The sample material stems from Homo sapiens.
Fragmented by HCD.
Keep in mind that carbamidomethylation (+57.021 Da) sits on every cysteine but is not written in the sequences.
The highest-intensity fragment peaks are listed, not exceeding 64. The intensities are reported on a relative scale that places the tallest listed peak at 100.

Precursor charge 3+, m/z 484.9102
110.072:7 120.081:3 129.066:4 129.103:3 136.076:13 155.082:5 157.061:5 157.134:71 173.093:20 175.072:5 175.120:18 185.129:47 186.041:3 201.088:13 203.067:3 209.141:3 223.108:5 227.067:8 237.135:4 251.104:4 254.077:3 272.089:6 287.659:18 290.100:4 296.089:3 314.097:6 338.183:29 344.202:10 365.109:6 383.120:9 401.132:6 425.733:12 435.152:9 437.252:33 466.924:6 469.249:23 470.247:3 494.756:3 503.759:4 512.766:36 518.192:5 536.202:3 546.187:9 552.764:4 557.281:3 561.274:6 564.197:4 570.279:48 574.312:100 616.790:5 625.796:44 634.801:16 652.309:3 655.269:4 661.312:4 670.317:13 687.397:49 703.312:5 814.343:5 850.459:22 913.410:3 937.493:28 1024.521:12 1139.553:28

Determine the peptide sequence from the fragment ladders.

In neutral form, the 3+ precursor at m/z 484.9102 has a mass of 1451.709 Da.

y ions read from the C-terminal end; the starting point is water plus a proton (19.018):
y1 175.120: +156.102 = R
y2 338.183: +163.063 = Y
y3 437.252: +99.069 = V
y4 574.312: +137.060 = H
y5 687.397: +113.085 = L/I
y6 850.459: +163.062 = Y
y7 937.493: +87.034 = S
y8 1024.521: +87.028 = S
y9 1139.553: +115.032 = possibly D
Subtracting the last y ion from MH+: 313.16 = a stretch that the mass alone does not identify

What the steps support is [313.16][115.032]SSYLHVYR; they leave the rest open. Any L could be I.

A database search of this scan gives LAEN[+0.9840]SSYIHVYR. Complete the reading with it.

313.16: LAE, 313.164 by calculation
115.032: N[+0.9840], 115.027 by calculation
The peptide's calculated mass is 1451.704 Da.

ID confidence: high
Fragment assignments: y4 at 574.312 | a2 at 157.134 | y5 at 687.397 | y9 2+ at 570.279 | b2 at 185.129 | y10-H2O 2+ at 625.796 | y8 2+ at 512.766 | y3 at 437.252 | y2 at 338.183 | y7 at 937.493 | y9 at 1139.553 | y7 2+ at 469.249 | y6 at 850.459 | int(AE-CO) at 173.093 | y1 at 175.120 | y4 2+ at 287.659 | y10 2+ at 634.801 | y11 2+ at 670.317 | imm Y at 136.076 | int(AE) at 201.088 | y6 2+ at 425.733 | y8 at 1024.521 | y5 2+ at 344.202 | imm H at 110.072 | int(N[+0.9840]SS-H2O) at 272.089 | y9-H2O 2+ at 561.274 | int(SS) at 175.072 | int(SS-H2O) at 157.061 | int(SY-CO) at 223.108 | int(N[+0.9840]SS) at 290.100 | int(HV) at 237.135 | int(SY) at 251.104 | y11-H2O 2+ at 661.312 | y8-H2O 2+ at 503.759 | int(N[+0.9840]S) at 203.067 | int(HV-CO) at 209.141 | y4-NH3 at 557.281